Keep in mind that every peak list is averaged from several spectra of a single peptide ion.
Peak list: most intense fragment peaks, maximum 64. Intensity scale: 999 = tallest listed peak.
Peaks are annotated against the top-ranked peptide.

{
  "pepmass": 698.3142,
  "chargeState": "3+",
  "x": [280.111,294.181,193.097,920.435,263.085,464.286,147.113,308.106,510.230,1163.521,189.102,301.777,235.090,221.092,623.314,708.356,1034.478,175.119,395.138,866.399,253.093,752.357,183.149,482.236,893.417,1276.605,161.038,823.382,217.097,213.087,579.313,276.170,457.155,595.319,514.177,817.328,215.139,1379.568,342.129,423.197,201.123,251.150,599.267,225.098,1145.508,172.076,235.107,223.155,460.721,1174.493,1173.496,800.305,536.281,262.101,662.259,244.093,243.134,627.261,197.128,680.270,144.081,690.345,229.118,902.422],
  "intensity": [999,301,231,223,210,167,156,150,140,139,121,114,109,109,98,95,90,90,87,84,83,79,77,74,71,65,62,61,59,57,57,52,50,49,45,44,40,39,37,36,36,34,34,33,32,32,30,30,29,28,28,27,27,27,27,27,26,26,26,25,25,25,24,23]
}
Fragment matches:
147.113,y1
294.181,y2
464.286,y4
579.313,y5
708.356,y6
823.382,y7
920.435,y8
460.721,y8^2
1034.478,y9
1163.521,y10
1276.605,y11
893.417,y16^2
308.106,b2
395.138,b3
680.270,b6
817.328,b7
1173.496,b10
276.170,y2-H2O
690.345,y6-H2O
902.422,y8-H2O
1145.508,y10-H2O
662.259,b6-H2O
627.261,b11-NH3^2
280.111,a2
201.123,internal ID-CO
213.087,internal PD
215.139,internal IE-CO
217.097,internal FS-H2O
223.155,internal HI-CO
225.098,internal DH-CO
229.118,internal ID
235.107,internal FS
243.134,internal IE
244.093,internal EN
251.150,internal HI
253.093,internal DH
342.129,internal PDE
423.197,internal GIDH
457.155,internal PDED
514.177,internal PDEDG
1174.493,b10 isotope
Top hit: C(+57.02)FSGIDHIENPDEDGIFK
Confidence: 99%
Alternative assignments: none in contention
PTMs: carbamidomethylation on C1 | Molecular formula: C91H133N23O32S | Calculated mass: 2091.9208 Da | Bonds covered: 13 of 17 | Protein match: Cytoplasmic alpha-amylase (amyA, P26612) | Species: Escherichia coli

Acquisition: Sample from Escherichia coli. MS2 fragmentation method: HCD.